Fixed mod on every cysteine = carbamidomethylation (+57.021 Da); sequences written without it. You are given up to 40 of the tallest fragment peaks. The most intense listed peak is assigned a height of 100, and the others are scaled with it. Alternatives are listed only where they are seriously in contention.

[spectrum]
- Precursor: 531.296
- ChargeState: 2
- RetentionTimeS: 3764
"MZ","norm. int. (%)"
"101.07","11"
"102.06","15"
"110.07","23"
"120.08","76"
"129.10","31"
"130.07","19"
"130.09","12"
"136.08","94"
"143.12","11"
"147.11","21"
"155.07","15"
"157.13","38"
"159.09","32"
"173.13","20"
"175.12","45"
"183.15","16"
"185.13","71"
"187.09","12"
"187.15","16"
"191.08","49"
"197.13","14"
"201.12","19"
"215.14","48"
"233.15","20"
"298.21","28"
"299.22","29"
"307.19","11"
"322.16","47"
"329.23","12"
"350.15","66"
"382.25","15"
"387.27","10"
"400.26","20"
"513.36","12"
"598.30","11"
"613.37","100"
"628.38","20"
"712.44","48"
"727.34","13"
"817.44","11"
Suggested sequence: YWVPELVR - 0.95
Bonds covered: 4 of 7; Protein match: Isoleucine--tRNA ligase, cytoplasmic (IARS1, P41252); Location: 434-441; Protein's organism: Homo sapiens; Observed mass: 1060.577 Da; Order not fixed by the main ion series: Y1-W2, P4-E5, L6-V7
Ion assignments: imm. E = 102.06, imm. Y = 136.08, imm. W = 159.09, y1 = 175.12, y5^2 = 307.19, a2 = 322.16, b2 = 350.15, y3 = 387.27, y5 = 613.37, y6 = 712.44

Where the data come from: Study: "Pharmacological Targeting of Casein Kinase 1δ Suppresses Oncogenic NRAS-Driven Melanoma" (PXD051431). The sample analysed here came from Homo sapiens. Sample details: strain: SK-MEL-103; material: cells; treatment: bait: FLAG-S-NRAS Q61R; extract: tandem affinity purification (anti-FLAG then S-protein). Enzyme: trypsin. Which instrument and fragmentation? Q Exactive and HCD.